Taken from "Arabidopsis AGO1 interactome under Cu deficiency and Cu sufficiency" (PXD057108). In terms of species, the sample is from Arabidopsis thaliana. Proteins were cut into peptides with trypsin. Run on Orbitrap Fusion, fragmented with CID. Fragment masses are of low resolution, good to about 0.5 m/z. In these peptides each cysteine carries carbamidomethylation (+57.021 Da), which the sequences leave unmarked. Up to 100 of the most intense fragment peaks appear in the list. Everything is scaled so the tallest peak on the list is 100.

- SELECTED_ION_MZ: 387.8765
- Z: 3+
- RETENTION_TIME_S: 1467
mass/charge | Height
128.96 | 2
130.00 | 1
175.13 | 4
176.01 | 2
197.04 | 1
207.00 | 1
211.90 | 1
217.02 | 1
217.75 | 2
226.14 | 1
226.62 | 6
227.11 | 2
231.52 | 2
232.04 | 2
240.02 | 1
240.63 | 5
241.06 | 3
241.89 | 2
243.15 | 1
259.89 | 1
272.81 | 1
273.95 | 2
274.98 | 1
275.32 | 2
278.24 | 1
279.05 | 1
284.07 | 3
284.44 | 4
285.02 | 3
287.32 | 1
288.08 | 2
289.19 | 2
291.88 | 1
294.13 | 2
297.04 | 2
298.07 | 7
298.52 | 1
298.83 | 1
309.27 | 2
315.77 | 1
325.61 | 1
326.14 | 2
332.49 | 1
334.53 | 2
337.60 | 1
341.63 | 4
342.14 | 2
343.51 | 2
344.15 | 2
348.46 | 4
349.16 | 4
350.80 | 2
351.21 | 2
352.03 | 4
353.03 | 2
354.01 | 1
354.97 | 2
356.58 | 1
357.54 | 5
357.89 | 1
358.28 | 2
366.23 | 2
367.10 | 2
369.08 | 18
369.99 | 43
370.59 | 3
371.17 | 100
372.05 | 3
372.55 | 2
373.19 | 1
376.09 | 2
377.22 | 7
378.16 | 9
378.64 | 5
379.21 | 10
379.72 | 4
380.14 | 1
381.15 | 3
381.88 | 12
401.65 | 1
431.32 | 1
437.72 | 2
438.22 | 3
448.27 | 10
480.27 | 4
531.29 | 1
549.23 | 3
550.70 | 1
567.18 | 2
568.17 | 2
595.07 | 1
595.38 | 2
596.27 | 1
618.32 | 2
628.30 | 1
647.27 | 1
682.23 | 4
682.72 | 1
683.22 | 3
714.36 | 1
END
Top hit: RHSVSFATTR (0.99)
Modifications: none | Molecular formula: C49H80N18O15 | Theoretical neutral mass: 1160.6051 Da | Explained intensity: 10% | Observed mass: 1160.608 Da | Stretches of unproven order: R1-S3, S5-F6
Peaks accounted for: 381.88 p-18^3+; 448.27 y_4; 377.22 y_3; 175.13 y_1; 480.27 b_4; 381.15 b_3